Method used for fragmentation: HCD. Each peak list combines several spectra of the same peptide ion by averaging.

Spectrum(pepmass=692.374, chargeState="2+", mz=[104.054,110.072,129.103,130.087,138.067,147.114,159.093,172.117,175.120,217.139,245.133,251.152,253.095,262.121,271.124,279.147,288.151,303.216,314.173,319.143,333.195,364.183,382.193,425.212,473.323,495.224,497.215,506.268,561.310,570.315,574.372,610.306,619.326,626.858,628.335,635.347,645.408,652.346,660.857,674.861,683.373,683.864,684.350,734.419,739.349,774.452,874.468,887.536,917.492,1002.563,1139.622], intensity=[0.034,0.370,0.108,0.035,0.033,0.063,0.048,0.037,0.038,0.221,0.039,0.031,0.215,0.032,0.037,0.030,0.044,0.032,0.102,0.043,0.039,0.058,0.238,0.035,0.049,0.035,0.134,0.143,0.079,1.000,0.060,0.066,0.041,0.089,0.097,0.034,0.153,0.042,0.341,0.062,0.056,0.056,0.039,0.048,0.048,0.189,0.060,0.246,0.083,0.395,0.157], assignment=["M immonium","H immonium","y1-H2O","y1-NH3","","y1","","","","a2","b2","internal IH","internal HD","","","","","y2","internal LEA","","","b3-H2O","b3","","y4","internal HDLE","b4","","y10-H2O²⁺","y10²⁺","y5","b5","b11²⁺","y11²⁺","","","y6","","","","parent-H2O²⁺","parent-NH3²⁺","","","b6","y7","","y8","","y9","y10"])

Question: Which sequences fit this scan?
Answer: {"MIHDLEATGIRK": 0.99}

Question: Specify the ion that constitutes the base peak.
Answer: The peak at m/z 570.315 is assigned to y10²⁺, which represents the last 10 residues (HDLEATGIRK), charge 2+.

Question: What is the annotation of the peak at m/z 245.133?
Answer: m/z 245.133 corresponds to b2, i.e. the first 2 residues (MI), charge 1+.

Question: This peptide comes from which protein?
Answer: Ribosomal RNA large subunit methyltransferase J (rlmJ, P37634), residues 207 to 218.

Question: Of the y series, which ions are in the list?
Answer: y1, y2, y4, y5, y6, y7, y8, y9, y10 and y11.